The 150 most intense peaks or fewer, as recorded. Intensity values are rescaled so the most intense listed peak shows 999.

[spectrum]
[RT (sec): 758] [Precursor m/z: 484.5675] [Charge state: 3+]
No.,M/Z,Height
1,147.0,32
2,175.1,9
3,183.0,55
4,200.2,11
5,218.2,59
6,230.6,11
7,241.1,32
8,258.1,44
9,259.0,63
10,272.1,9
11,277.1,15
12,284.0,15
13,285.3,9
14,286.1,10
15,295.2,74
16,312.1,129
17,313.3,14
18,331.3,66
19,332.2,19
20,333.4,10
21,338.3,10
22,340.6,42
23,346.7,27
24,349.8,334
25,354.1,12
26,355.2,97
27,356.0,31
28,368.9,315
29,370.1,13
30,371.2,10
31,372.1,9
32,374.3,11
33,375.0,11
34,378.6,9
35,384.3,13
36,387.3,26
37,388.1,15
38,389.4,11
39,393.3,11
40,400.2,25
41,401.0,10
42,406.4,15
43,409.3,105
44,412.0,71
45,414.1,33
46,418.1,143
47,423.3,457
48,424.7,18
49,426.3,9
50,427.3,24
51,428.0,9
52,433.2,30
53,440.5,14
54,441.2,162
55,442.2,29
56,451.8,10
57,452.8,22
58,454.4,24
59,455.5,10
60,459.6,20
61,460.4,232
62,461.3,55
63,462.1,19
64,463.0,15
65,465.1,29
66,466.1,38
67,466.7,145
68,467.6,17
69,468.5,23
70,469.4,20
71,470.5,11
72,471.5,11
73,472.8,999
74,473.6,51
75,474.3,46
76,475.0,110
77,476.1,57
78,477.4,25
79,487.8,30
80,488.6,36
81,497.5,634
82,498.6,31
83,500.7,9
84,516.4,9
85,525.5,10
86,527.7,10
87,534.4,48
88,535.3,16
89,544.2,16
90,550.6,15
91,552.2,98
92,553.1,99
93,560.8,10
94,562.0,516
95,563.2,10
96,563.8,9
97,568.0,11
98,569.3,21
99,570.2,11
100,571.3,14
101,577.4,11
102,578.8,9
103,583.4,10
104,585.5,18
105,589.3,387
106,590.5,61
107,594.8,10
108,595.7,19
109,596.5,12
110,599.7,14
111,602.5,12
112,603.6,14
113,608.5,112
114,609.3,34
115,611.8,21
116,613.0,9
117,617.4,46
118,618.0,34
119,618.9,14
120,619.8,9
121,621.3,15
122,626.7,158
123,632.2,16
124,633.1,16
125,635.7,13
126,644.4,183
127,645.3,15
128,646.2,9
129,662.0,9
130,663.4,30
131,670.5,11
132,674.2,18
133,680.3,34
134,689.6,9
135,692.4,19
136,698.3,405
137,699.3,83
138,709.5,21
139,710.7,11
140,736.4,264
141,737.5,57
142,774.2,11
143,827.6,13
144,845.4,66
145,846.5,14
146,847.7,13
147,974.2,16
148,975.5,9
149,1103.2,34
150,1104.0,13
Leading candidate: EAEEKEFEELAK
Confidence in the match: 99%
Modified residues: none
Formula: C63H98N14O25
Error: -1.4 ppm
Bonds covered: 10 of 11
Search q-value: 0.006
From protein: Heat shock protein 90 (LEL_10053, A0A168ATP8)
Order not fixed by the main ion series: E1-A2
Annotation:
497.5 y8 2+
562.0 y9 2+
423.3 b7-H2O 2+
698.3 b6-H2O
589.3 y5
349.8 b6-H2O 2+
368.9 y6 2+
736.4 y6
460.4 y4
644.4 b11-H2O 2+
441.2 b4-H2O
626.7 y10 2+
418.1 y10 3+
312.1 b3-H2O
553.1 y9-H2O 2+ or b9-NH3 2+
552.2 b9-H2O 2+
699.3 b6-H2O isotope
845.4 b7-H2O
331.3 y3
590.5 y5 isotope
218.2 y2
737.5 y6 isotope
461.3 y4 isotope
147.0 y1
433.2 y7 2+
442.2 b4-H2O isotope
569.3 b5-H2O
846.5 b7-H2O isotope
570.2 b5-H2O isotope

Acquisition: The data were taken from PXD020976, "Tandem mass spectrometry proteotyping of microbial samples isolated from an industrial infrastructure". Cell pellets lysed in LDS buffer with bead-beating, short SDS-PAGE migration, in-gel trypsin digestion, nanoLC C18 gradient, LTQ-Orbitrap XL MS/MS. Protein cleavage by trypsin. Low-resolution MS/MS; allow 0.5 m/z on fragment masses.